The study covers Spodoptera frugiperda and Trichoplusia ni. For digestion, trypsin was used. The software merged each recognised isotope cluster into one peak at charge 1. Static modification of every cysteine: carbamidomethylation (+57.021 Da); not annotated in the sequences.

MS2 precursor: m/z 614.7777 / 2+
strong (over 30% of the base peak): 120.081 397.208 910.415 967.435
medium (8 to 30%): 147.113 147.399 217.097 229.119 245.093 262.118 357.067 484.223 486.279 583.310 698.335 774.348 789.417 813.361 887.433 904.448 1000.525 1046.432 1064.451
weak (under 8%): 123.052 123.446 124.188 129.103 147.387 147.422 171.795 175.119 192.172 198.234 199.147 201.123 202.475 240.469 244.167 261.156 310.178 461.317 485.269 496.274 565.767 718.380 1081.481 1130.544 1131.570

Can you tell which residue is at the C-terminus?
Lysine (K)

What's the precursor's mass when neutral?
1227.541 Da, i.e. (m/z − 1.00728) × 2.

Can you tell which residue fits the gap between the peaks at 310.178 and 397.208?
The distance between the peaks is 87.030, which fits the residue mass of serine (S), 87.032.

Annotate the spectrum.
y1 +K 147.11 | y2 +Y 310.18 | y3 +S 397.21 | y4 +V 496.27 | y5 +S 583.31 | y6 +D 698.34 | y7 +D 813.36 | y8 +P 910.42 | y9 +G 967.44 | y9++ 484.22 | y10 +N 1081.48 | b2 +FN 262.12 | y1-H2O 129.10 | b2-NH3 245.09 | imm. F 120.08

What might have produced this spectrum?
FNGPDDSVSYK 99%

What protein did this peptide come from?
Exosome complex component MTR3-like isoform X1 (LOC113494215, A0A7E5VIX2, Trichoplusia ni), residues 8 to 18.

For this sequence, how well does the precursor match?
The m/z should be 614.7777 in theory, so the error is +0.1 ppm.

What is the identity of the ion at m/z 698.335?
The signal at m/z 698.335 corresponds to y6, namely the last 6 residues (DSVSYK), charge 1+.

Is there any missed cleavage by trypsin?
Count: 0.